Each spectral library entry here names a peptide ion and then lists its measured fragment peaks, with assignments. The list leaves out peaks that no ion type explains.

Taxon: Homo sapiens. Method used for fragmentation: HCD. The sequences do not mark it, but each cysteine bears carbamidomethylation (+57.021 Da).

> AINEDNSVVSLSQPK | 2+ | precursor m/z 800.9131
101.071 23 imm(Q)
102.055 12 imm(E)
129.102 58 y1-H2O+
130.086 8 y1-NH3+
147.113 18 y1+
157.133 97 a2+
185.128 53 b2+
201.123 8 SL internal
216.097 25 SQ internal
226.081 17 NE-H2O internal
226.154 14 y2-H2O+
228.134 34 IN internal
244.092 51 NE internal
244.165 92 y2+
299.171 36 b3+
354.212 15 y3-H2O+
355.197 16 y3-NH3+
359.118 21 NED internal
372.223 10 y3+
428.212 10 b4+
459.255 44 y4+
473.161 8 NEDN internal
572.341 19 y5+
659.371 85 y6+
744.311 9 b7+
758.438 100 y7+
826.358 9 b8-NH3+
857.506 37 y8+
944.540 36 y9+
1156.575 8 y11-NH3+
1173.610 46 y11+
1302.644 19 y12+
1416.690 20 y13+
Estimated confidence: 99%

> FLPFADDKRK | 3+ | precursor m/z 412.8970
120.081 100 imm(F)
129.102 16 y1-H2O+
130.086 3 y1-NH3+
147.113 5 y1+
216.158 5 y3++
217.134 67 PF-CO internal
233.165 88 a2+
245.129 22 PF internal
261.160 11 b2+
265.159 4 y4-NH3++
273.672 10 y4++
286.188 3 y2-NH3+
303.215 22 y2+
316.166 5 PFA internal
326.179 10 y8+++
331.185 5 y5++
334.141 5 FAD internal
366.704 12 y6++
431.193 9 PFAD internal
431.233 4 y7-H2O++
431.309 59 y3+
440.237 30 y7++
449.169 3 FADD internal
479.760 5 y8-H2O++
488.764 50 y8++
529.311 4 y4-NH3+
537.279 14 b9-NH3++
546.218 8 PFADD internal
546.336 18 y4+
644.339 3 y5-NH3+
661.365 26 y5+
714.393 4 y6-H2O+
715.377 6 y6-NH3+
732.401 73 y6+
861.461 3 y7-H2O+
862.446 6 y7-NH3+
879.469 62 y7+
Estimated confidence: 99%

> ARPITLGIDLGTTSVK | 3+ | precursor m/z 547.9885
129.102 3 y1-H2O+
130.086 3 y1-NH3+
143.118 13 LG-CO internal
147.113 6 y1+
171.112 9 LG internal
183.149 5 PI-CO internal
187.144 3 IT-CO internal
201.123 17 ID-CO internal
211.119 9 b2-NH3+
211.144 3 PI internal
215.139 3 IT internal
228.146 7 b2+
229.118 10 ID internal
246.181 6 y2+
270.169 2 b5++
286.139 11 GID internal
312.190 2 PIT internal
317.704 5 b6-H2O++
326.710 3 b6++
333.212 10 y3+
344.206 3 y7-H2O++
355.221 11 b7++
399.221 4 LGID internal
410.286 2 a4+
411.763 3 b8++
434.260 9 y4+
438.282 8 b4+
469.277 5 b9++
511.335 4 a5+
521.319 20 b5-H2O+
535.308 12 y5+
539.329 28 b5+
574.319 11 y6-H2O+
592.329 81 y6+
624.419 11 a6+
652.413 22 b6+
681.443 7 a7+
687.406 4 y7-H2O+
691.427 3 b7-H2O+
705.413 28 y7+
709.434 100 b7+
802.429 9 y8-H2O+
820.439 59 y8+
933.528 4 y9+
937.544 50 b9+
972.534 3 y10-H2O+
990.545 11 y10+
Estimated confidence: 99%